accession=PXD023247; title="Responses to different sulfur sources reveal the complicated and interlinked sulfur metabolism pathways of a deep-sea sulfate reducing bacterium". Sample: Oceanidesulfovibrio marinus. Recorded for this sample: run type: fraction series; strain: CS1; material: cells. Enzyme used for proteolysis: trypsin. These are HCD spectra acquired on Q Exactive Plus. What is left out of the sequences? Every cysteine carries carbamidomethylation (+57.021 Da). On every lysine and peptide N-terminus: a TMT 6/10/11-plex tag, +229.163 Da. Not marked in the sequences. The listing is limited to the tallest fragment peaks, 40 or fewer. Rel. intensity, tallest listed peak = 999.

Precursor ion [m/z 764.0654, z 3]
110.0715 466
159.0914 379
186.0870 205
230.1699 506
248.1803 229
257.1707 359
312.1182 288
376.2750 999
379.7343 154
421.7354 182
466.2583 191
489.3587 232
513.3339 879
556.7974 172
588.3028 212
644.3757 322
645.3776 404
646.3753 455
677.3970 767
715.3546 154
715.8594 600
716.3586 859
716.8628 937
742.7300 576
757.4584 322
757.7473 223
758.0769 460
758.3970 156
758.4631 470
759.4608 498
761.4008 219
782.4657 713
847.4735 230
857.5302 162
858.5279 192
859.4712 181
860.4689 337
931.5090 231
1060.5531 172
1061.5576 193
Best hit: MNQIM[Oxidation]LAMHQDQDLK
Conf.: speculative, 20%
Close rivals: MNQIMLAM[Oxidation]HQDQDLK (speculative, 10%); M[Oxidation]NQIMLAMHQDQDLK (speculative, 5%); other (fair, 65%)
The site of the modification is ambiguous.
Assigned peaks for the first candidate: 376.2750 is y1 | 742.7300 is precursor-64^3 | 230.1699 is whole tag | 110.0715 is immonium H | 489.3587 is y2 | 847.4735 is y5 | 556.7974 is y7^2 | 758.3970 is precursor-17^3